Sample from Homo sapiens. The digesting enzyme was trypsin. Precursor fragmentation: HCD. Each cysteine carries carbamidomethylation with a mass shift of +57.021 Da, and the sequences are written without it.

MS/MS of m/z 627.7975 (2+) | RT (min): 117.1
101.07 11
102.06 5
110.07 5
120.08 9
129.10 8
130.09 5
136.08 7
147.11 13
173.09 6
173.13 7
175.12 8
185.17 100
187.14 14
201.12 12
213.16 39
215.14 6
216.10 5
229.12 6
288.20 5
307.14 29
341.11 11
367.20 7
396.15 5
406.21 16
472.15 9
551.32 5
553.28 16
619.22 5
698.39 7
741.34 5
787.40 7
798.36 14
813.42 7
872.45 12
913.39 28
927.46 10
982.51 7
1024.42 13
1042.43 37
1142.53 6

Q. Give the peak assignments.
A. 147.11: y1 +K; 307.14: y2 +C; 406.21: y3 +V; 553.28: y4 +F; 741.34: y6 +GM; 798.36: y7 +G; 913.39: y8 +N(+0.98); 1042.43: y9 +E; 213.16: b2 +LV; 129.10: y1-H2O; 130.09: y1-NH3; 1024.42: y9-H2O; 185.17: a2; 201.12: int(VE-CO); 229.12: int(VE); 102.06: immonium E; 120.08: immonium F

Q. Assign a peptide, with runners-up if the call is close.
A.
1. LVEN(+0.98)GGMFVCK (0.99)

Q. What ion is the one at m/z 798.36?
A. The ion observed at m/z 798.36 is y7. It represents the last 7 residues (GGMFVCK), charge 1+.

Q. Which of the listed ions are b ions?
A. b2.

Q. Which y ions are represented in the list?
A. y1, y2, y3, y4, y6, y7, y8 and y9.

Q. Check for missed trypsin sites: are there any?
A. Zero missed sites.